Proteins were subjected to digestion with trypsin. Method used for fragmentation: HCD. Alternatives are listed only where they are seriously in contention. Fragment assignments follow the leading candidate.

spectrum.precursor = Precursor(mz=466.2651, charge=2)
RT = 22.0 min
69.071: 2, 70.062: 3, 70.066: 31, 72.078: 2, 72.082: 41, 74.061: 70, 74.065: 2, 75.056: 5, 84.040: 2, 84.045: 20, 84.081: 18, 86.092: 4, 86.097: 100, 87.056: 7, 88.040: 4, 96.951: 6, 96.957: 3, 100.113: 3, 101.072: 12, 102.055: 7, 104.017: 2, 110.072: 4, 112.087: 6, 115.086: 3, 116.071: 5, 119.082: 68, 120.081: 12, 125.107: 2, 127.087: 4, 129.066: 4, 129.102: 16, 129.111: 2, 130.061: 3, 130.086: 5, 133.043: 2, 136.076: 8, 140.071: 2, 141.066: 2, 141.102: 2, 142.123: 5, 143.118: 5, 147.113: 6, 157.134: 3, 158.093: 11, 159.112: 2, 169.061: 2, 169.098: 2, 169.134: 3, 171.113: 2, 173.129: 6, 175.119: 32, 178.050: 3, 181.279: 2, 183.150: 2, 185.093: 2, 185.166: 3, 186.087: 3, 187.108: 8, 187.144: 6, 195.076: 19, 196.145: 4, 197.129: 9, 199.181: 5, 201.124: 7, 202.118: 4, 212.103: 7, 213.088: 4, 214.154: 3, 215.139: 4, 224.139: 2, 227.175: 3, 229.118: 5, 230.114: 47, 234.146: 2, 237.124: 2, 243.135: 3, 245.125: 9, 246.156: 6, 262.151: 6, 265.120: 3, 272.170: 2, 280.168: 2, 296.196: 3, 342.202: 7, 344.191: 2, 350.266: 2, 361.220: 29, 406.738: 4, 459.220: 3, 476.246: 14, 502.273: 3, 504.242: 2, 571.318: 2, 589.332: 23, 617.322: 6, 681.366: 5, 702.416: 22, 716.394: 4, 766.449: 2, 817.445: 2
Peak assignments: 175.119 [y1], 262.151 [y2], 361.220 [y3], 476.246 [y4], 589.332 [y5], 702.416 [y6], 230.114 [b2], 158.093 [y1-NH3], 245.125 [y2-NH3], 344.191 [y3-NH3], 459.220 [y4-NH3], 406.738 [y7-H2O(2+)], 212.103 [b2-H2O], 213.088 [b2-NH3], 74.061 [a1], 202.118 [a2], 159.112 [internal VS-CO], 169.098 [internal VS-H2O], 187.108 [internal VS], 199.181 [internal IL-CO], 201.124 [internal LD-CO], 227.175 [internal IL], 229.118 [internal LD], 342.202 [internal ILD], 72.082 [Imm-V], 84.045 [Imm-Q-NH3], 86.097 [Imm-L/I], 88.040 [Imm-D], 101.072 [Imm-Q], 112.087 [Imm-R-NH3]
First choice: TQILDVSR
Assignment confidence: 99%
Modified residues: none
Calculated mass: 930.5134 Da
Precursor mass error: +2.4 ppm
Share of listed intensity explained: 57%
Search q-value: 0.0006
Stretches of unproven order: T1-Q2